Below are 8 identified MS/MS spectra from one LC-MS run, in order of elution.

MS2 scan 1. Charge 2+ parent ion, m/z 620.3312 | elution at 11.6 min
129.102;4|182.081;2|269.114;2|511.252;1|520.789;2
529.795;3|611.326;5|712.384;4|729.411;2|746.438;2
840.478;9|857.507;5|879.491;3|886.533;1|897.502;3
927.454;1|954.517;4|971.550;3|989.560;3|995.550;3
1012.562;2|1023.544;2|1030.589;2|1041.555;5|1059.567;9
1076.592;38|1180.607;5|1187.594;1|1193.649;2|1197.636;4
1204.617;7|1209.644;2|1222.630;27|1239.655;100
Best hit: RRKSSGGKGGSY
Reliability: 0.90
Other possibilities: -
Modifications: none
Annotation: precursor 1239.655; b8-NH3 840.478; b11-NH3 1041.555; b8 857.507; precursor-H2O++ 611.326; b10-NH3 954.517; b7-NH3 712.384; b9-NH3 897.502; b10 971.550; b11++ 529.795; b7 729.411; b11-H2O++ 520.789; y1 182.081; y2 269.114; y5 511.252; y10 927.454

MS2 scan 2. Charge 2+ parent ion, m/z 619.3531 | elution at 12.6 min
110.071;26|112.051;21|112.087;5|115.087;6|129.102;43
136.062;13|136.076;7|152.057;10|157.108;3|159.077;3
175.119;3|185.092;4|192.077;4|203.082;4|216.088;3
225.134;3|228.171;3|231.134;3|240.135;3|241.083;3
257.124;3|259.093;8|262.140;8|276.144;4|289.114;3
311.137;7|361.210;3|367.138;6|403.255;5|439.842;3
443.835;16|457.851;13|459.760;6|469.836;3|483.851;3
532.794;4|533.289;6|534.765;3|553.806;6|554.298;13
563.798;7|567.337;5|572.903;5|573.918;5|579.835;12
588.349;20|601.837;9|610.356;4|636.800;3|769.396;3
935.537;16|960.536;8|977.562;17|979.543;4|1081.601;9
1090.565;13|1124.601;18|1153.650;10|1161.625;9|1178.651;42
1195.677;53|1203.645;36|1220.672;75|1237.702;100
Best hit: RRRSQHREL
Reliability: 0.90
Other possibilities: -
Modifications: none
Annotation: precursor 1237.702; imm(H) 110.071; b7 977.562; y8 1081.601; b7-NH3 960.536; b8++ 553.806; imm(R-NH3) 112.087; y8-NH3++ 532.794; y6 769.396

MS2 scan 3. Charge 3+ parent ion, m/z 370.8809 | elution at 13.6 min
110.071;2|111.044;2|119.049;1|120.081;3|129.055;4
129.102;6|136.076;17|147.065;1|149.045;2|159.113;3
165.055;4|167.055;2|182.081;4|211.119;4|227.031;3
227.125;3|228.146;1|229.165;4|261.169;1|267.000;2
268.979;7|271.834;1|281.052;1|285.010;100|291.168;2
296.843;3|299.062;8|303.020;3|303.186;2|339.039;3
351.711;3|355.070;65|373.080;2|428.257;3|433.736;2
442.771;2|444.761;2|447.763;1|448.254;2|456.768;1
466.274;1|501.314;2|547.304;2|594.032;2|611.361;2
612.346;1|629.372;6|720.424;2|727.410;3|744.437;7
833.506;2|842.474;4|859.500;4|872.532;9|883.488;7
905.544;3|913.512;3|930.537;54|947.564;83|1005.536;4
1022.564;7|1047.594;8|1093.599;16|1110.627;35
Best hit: ARFRGRKGY
Reliability: 0.90
Other possibilities: -
Modifications: none
Annotation: precursor 1110.627; imm(Y) 136.076; b7 872.532; y7 883.488; b6 744.437; y8-NH3 1022.564; b2-NH3 211.119; y1 182.081; b7-NH3++ 428.257; b6-NH3 727.410; imm(F) 120.081; y7-NH3++ 433.736; b2 228.146; b8-NH3++ 456.768

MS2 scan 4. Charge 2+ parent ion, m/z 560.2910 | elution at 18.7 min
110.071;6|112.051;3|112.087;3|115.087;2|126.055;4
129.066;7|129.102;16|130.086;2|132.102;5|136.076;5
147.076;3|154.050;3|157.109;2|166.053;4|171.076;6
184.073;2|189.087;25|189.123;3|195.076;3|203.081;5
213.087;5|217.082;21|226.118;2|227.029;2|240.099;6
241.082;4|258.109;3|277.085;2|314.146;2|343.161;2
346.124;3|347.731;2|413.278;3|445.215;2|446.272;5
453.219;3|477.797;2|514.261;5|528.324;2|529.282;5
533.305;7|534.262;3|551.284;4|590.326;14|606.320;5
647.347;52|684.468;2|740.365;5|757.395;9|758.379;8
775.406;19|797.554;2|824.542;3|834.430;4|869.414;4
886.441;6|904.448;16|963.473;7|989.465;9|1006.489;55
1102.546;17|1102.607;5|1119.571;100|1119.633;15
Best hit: REVESRSSGL
Reliability: 0.90
Other possibilities: -
Modifications: none
Annotation: precursor 1119.571; b6 757.395; y9 963.473; b4 514.261; b6-NH3 740.365; y6 606.320; y1 132.102; y8 834.430; precursor-H2O++ 551.284; y2 189.123; imm(R-NH3) 112.087

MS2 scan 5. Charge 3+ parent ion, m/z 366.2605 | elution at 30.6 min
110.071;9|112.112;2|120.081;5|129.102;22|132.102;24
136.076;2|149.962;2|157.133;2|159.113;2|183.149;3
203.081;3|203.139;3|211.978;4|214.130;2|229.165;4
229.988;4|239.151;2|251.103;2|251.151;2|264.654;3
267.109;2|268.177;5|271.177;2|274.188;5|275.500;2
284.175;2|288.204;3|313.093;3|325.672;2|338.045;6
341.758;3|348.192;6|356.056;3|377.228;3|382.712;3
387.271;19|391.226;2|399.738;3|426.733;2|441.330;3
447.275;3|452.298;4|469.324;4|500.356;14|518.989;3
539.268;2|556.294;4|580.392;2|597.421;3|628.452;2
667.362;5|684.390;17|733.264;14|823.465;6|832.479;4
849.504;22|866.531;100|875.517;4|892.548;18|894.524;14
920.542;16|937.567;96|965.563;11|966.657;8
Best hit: KRLAKIVRL
Reliability: 0.90
Other possibilities: -
Modifications: none
Annotation: y1 132.102; y3 387.271; y4 500.356; b2-NH3 268.177; b4 469.324; b4-NH3 452.298; a4 441.330; b5 597.421; y2 288.204; b5-NH3 580.392; y2-NH3 271.177; y5 628.452

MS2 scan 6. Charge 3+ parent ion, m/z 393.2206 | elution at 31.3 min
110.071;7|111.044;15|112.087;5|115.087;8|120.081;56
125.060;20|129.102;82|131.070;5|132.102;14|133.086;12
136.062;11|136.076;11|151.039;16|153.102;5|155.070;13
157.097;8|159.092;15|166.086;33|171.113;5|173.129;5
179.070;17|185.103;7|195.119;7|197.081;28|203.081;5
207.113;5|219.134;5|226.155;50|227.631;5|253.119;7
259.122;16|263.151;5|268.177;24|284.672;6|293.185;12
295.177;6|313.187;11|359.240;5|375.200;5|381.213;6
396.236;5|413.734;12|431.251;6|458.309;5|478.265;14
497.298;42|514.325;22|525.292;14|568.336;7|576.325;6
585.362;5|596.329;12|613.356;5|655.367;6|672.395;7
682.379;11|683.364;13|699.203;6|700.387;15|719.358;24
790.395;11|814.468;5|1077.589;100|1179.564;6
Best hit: KRWAASPKSF
Reliability: 0.99
Other possibilities: -
Modifications: none
Annotation: imm(F) 120.081; y1 166.086; b2-NH3 268.177; imm(W) 159.092; b6 700.387; y4 478.265; b4-NH3 525.292; b6-NH3 683.364; b5-NH3 596.329; b6-H2O 682.379; int. SPK 313.187; y2 253.119; a6 672.395; y3 381.213; int. SPK-H2O 295.177; b3-NH3++ 227.631; b5 613.356; b4-NH3++ 263.151; a5 585.362; imm(R-NH3) 112.087

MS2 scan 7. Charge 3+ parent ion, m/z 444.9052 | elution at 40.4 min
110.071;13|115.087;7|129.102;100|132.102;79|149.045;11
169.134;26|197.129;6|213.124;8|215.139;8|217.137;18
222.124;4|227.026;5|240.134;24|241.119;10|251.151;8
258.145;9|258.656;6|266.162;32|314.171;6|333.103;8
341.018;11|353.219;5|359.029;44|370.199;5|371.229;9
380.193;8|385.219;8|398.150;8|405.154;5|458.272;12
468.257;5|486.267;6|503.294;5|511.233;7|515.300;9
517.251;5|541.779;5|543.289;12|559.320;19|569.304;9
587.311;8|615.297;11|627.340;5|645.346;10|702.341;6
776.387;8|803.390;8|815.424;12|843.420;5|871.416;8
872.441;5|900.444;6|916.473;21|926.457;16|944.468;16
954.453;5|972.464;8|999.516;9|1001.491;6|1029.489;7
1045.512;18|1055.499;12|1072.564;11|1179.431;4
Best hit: KELSEDEIRTL
Reliability: 0.99
Other possibilities: -
Modifications: none
Annotation: y1 132.102; b2-H2O 240.134; a8 916.473; b8-H2O 926.457; b8 944.468; b4 458.272; b2-NH3 241.119; b3 371.229; b2 258.145; b5-H2O 569.304; b5 587.311; y2-H2O 215.139; b6 702.341; b3-H2O 353.219; b9-H2O++ 541.779

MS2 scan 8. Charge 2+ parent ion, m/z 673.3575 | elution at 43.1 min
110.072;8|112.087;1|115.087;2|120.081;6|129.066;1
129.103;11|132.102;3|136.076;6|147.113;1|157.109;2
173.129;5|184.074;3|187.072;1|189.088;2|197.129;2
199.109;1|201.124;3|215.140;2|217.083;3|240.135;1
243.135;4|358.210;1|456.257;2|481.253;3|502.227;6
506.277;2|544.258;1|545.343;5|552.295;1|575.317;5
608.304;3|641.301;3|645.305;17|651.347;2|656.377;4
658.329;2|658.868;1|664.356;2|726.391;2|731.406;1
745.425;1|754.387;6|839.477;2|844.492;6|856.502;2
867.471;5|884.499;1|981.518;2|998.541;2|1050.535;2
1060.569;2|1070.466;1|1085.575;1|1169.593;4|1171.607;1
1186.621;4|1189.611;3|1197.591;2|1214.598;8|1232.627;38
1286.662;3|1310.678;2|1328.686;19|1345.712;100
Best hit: RETDRLINSEL
Reliability: 0.99
Other possibilities: -
Modifications: none
Annotation: precursor 1345.712; b6-NH3 754.387; y7 844.492; b4 502.227; b7-NH3 867.471; y2-H2O 243.135; y1 132.102; y10 1189.611; b5-NH3 641.301; b10-NH3 1197.591; b5 658.329; precursor-H2O++ 664.356; y9 1060.569; b8-NH3 981.518; a7 856.502; b8 998.541; y10-H2O 1171.607; imm(R-NH3) 112.087; b7 884.499; b9 1085.575

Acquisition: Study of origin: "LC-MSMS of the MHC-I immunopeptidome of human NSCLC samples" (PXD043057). The analysed material came from Homo sapiens. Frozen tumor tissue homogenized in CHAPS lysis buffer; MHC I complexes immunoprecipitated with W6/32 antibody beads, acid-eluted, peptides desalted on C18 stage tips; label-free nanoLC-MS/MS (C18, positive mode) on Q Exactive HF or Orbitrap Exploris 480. The sample: material: lung tumor tissue; clinical group: non-small cell lung carcinoma; extract: MHC class I immunoprecipitation (W6/32), eluted peptides. Was there a digestion step? No, the peptides were measured without protease treatment.